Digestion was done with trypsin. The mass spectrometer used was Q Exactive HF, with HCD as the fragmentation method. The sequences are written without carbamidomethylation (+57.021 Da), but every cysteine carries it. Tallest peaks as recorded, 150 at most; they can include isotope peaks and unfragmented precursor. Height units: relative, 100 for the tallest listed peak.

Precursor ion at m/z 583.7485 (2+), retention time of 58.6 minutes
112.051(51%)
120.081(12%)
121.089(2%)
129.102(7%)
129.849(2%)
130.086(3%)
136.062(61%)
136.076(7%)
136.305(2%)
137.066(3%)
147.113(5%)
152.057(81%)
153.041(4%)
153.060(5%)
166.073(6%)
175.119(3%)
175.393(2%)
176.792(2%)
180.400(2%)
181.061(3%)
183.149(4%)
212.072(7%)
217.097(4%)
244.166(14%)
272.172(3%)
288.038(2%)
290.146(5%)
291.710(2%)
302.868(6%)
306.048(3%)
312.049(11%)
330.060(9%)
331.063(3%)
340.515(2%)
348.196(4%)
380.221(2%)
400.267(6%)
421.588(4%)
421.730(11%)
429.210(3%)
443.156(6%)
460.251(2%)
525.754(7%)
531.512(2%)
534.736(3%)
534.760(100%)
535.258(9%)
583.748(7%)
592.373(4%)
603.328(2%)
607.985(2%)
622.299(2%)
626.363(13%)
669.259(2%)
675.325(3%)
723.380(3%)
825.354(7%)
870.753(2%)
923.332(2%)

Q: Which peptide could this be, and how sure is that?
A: (pyro)-QDFS(ph)PERPK, 0.99

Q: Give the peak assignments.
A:
m/z 147.113: y1
m/z 244.166: y2
m/z 400.267: y3
m/z 626.363: y5
m/z 923.332: b7
m/z 129.102: y1-H2O
m/z 130.086: y1-NH3
m/z 348.196: y6-H3PO4^2
m/z 421.730: y7-H3PO4^2
m/z 443.156: b4-H3PO4
m/z 669.259: b6-H3PO4
m/z 825.354: b7-H3PO4
m/z 534.760: precursor-H3PO4^2
m/z 583.748: precursor^2
m/z 120.081: immonium F
m/z 535.258: precursor-H3PO4^2 isotope

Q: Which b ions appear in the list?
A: b7.

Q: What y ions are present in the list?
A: y1, y2, y3 and y5.

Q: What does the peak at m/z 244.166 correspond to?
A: m/z 244.166 = y2; the last 2 residues (PK), charge 1+.

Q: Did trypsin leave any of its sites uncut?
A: None were missed.